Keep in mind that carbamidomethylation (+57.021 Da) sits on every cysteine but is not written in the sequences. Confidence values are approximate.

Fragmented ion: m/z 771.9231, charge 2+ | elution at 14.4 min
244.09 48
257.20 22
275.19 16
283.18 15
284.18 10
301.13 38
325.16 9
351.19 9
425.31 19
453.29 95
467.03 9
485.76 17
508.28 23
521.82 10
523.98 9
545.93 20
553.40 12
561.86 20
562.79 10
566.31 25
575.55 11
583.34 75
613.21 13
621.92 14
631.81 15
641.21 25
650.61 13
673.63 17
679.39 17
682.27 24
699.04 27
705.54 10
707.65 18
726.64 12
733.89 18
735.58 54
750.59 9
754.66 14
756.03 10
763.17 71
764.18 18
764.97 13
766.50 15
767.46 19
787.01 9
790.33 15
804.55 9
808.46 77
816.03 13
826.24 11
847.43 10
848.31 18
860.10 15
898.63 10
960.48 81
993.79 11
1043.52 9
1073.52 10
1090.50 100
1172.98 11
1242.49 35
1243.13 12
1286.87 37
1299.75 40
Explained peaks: 244.09 y2 | 257.20 b3 | 283.18 y3-H2O | 301.13 y3 | 425.31 a5 | 453.29 b5 | 545.93 y12^2 | 566.31 y6-NH3 | 583.34 y6 | 679.39 y15^2 | 735.58 b8 | 763.17 precursor-H2O^2 | 804.55 a9 | 808.46 y9 | 960.48 b11 | 1073.52 y12-NH3 | 1090.50 y12 | 1286.87 y14 | 1299.75 b15
Top hit: KGAPVPGKPGAPGQGPQ
Posterior probability: 0.99
Mods: none
Error: +0.1 ppm
Cleavages seen: 7 of 16
Observed mass: 1541.832 Da

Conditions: Species of origin: Caenorhabditis elegans. Sample details: strain: N2; genotype: wild type; material: whole worms; time: young adult; extract: amyloid enrichment (water-recovered, NaCl-precipitated insoluble fraction). Cleaved with trypsin. Fragmentation: HCD; instrument: Orbitrap Fusion Lumos. Low-resolution MS/MS; allow 0.5 m/z on fragment masses.